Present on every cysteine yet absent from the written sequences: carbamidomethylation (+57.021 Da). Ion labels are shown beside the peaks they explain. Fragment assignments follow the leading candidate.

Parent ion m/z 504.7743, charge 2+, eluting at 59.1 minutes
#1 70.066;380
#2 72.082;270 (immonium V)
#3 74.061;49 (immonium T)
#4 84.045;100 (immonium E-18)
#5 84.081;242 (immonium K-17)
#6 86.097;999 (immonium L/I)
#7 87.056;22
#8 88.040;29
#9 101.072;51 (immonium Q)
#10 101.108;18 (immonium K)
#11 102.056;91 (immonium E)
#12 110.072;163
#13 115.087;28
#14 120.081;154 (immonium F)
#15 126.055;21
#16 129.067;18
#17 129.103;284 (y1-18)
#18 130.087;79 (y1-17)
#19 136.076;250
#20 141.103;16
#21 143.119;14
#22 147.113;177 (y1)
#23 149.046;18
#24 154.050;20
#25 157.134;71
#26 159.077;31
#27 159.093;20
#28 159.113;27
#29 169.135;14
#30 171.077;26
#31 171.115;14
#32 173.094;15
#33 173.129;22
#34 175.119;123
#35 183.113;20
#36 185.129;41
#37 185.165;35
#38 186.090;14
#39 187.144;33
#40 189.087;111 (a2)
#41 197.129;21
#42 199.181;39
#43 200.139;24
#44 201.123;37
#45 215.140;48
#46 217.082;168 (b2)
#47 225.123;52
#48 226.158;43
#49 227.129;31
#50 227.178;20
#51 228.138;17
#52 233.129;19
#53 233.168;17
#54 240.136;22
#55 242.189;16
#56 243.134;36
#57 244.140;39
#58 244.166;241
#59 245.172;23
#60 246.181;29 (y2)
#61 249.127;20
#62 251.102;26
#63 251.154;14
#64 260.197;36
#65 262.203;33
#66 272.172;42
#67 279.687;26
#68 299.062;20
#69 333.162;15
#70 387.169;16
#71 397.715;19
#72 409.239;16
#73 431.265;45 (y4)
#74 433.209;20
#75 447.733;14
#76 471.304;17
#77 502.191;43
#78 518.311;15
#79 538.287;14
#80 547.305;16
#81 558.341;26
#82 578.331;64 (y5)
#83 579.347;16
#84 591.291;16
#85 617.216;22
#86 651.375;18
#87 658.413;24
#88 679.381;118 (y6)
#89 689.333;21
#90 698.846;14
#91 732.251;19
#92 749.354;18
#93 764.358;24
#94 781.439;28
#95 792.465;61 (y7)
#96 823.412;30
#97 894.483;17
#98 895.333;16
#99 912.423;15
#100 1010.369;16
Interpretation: SEITFGQVK
Reliability: firm
Runners-up: nothing close
Modified residues: none; Elemental formula: C45H73N11O15; Share of listed intensity explained: 51%; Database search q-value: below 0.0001; Protein: Mitogen-activated protein kinase kinase kinase kinase 3 (MAP4K3, Q8IVH8); Order not fixed by the main ion series: S1-E2, G6-Q7

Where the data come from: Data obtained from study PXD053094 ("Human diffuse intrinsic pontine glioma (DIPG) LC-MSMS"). Organism of origin: Homo sapiens. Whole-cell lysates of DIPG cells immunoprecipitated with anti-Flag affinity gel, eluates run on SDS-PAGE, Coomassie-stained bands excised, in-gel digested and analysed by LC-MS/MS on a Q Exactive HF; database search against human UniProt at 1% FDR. Recorded for this sample: material: anti-Flag immunoprecipitate from whole-cell lysate; extract: Flag affinity pull-down, SDS-PAGE gel bands. The sample was digested using trypsin. Fragment spectra were generated by HCD and measured on Q Exactive HF.